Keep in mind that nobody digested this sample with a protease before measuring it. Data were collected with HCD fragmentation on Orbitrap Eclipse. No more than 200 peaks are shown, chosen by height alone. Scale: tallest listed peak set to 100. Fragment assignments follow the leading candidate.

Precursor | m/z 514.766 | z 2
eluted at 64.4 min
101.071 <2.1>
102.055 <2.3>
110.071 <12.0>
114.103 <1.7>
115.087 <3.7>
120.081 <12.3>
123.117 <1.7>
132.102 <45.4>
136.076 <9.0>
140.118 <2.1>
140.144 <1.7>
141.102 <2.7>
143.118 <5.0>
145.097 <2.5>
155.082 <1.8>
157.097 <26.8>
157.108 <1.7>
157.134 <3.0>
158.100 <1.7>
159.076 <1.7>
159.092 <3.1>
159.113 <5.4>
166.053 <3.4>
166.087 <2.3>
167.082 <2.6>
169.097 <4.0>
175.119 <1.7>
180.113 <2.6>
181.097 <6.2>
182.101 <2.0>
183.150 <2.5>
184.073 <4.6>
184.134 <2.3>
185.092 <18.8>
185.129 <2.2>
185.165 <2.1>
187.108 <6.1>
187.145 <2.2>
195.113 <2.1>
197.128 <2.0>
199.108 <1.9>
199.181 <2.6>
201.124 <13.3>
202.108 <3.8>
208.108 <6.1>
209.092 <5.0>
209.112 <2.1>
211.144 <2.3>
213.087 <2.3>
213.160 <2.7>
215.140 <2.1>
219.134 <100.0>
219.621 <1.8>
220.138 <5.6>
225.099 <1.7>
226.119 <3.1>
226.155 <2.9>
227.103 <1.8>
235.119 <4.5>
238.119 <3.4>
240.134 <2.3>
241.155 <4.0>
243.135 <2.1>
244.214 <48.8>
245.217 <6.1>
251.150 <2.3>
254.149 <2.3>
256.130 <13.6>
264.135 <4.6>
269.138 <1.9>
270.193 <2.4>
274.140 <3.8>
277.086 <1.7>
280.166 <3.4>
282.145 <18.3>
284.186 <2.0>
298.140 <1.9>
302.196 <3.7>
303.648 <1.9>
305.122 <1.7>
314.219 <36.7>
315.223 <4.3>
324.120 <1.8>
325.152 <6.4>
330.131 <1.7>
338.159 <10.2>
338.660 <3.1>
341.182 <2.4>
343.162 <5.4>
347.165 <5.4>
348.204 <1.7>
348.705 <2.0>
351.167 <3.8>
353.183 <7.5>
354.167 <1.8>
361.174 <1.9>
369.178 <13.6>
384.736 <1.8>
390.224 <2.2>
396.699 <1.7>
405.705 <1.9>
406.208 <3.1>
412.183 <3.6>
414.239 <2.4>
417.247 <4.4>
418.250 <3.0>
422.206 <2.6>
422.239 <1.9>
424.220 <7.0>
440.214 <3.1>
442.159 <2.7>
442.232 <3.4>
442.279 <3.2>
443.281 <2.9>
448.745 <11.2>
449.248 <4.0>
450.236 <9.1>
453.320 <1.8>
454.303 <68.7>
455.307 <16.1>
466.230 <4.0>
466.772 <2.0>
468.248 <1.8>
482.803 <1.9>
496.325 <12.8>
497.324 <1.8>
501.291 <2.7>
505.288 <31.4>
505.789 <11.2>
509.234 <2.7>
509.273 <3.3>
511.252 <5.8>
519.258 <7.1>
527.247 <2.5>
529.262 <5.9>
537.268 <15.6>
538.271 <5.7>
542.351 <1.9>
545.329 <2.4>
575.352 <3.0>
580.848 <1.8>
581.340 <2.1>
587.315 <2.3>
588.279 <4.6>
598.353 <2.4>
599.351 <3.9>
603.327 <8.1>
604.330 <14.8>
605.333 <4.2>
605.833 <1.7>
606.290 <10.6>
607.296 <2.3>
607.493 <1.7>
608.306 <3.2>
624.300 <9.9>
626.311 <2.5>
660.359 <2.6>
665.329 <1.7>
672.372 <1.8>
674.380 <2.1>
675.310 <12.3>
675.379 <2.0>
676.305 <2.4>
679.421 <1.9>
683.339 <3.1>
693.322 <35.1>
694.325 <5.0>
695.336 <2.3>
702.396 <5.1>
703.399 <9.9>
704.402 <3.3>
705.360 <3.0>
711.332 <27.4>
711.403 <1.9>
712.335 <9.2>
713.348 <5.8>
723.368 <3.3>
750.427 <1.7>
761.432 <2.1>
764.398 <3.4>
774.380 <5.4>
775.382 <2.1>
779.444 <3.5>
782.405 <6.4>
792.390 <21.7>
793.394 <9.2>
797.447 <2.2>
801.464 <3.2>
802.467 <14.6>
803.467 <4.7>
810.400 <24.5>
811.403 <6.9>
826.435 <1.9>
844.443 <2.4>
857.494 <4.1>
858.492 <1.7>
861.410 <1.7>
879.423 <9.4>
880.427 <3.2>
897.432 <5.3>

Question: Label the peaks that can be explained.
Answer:
mz,ion
132.102,y1 +L
219.134,y2 +S
660.359,y7
844.443,y9 +PS
185.092,b2 +SP
282.145,b3 +P
369.178,b4 +S
466.230,b5 +P
537.268,b6 +A
624.300,b7 +S
711.332,b8 +S
810.400,b9 +V
897.432,b10 +S
201.124,y2-H2O
826.435,y9-H2O
167.082,b2-H2O
264.135,b3-H2O
351.167,b4-H2O
519.258,b6-H2O
606.290,b7-H2O
693.322,b8-H2O
792.390,b9-H2O
879.423,b10-H2O
157.097,a2
254.149,a3
341.182,a4
509.273,a6
683.339,a8
782.405,a9
141.102,int. PA-CO
159.076,int. AS
159.113,int. SV-CO
169.097,int. PA
187.108,int. SV
195.113,int. PP
238.119,int. SPA-H2O
256.130,int. SPA
274.140,int. SSV
343.162,int. SPAS
353.183,int. PSPA
361.174,int. SSVS
440.214,int. PSPAS
442.232,int. PASSV
450.236,int. PPSPA
527.247,int. PSPASS
529.262,int. PASSVS
158.100,a2 13C
220.138,y2 13C
538.271,b6 13C
607.296,b7-H2O 13C
694.325,b8-H2O 13C
712.335,b8 13C
793.394,b9-H2O 13C
811.403,b9 13C
880.427,b10-H2O 13C

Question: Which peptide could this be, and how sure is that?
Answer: SPPSPASSVSL (near certain, 99%)